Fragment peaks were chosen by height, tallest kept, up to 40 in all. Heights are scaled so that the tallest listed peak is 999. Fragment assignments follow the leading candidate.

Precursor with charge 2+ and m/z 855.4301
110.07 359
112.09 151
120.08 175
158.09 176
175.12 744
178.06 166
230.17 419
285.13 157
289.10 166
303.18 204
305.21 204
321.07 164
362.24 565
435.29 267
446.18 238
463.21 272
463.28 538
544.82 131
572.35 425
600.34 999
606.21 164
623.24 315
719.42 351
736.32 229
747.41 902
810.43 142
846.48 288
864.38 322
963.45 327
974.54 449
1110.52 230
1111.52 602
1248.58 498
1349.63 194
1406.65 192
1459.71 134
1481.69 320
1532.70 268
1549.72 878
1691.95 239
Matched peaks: 110.07 immonium H, 112.09 immonium R-17, 120.08 immonium F, 158.09 y1-17, 175.12 y1, 285.13 internal HF, 289.10 internal C[+57.0215]Q, 303.18 y2, 305.21 intact tag, 321.07 internal C[+57.0215]C[+57.0215], 362.24 b1, 435.29 a2, 446.18 y3-17, 463.21 y3, 463.28 b2, 572.35 a3, 600.34 b3, 606.21 y4-17, 623.24 y4, 719.42 a4, 736.32 y5, 747.41 b4, 846.48 b5, 864.38 y6, 963.45 y7, 974.54 b6, 1110.52 y8
Best match: [+304.2071]-GTHFVQLC[+57.0215]C[+57.0215]QR
Est. probability: 0.99
Theoretical neutral mass: 1708.8462 Da
Cleavages seen: 10 of 10
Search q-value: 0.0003
Source protein: Methylcrotonoyl-CoA carboxylase beta chain, mitochondrial (MCCC2, Q9HCC0)
Residues: 384-394

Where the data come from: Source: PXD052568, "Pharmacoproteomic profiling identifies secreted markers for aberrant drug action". The sample was prepared from Homo sapiens. The sample: strain: HepaRG. The peptides result from digestion with trypsin.